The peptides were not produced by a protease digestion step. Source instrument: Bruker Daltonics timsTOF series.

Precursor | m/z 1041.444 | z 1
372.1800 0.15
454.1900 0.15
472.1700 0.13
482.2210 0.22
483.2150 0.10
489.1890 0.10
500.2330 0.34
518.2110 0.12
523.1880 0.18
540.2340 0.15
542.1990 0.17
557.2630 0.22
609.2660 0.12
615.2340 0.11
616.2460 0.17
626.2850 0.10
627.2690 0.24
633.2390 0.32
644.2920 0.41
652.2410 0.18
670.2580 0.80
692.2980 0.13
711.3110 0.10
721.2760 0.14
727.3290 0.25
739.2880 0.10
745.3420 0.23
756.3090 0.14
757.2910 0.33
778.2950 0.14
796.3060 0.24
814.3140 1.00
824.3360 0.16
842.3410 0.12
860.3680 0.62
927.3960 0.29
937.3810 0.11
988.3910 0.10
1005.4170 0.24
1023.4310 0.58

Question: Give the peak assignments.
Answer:
542.1990 y(5)
670.2580 y(6)
757.2910 y(7)
814.3140 y(8)
927.3960 y(9)
372.1800 b(4)
500.2330 b(5)
557.2630 b(6)
644.2920 b(7)
745.3420 b(8)
860.3680 b(9)
652.2410 y(6)-H2O
739.2880 y(7)-H2O
796.3060 y(8)-H2O
482.2210 b(5)-H2O
483.2150 b(5)-NH3
540.2340 b(6)-NH3
626.2850 b(7)-H2O
627.2690 b(7)-NH3
727.3290 b(8)-H2O
842.3410 b(9)-H2O
1023.4310 p-H2O

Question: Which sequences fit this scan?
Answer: NIGSQGSTDY
Conf.: near certain, 99%
Alternative assignments: n/a

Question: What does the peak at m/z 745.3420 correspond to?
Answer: The signal at m/z 745.3420 is annotated b(8): the first 8 residues (NIGSQGST), charge 1+.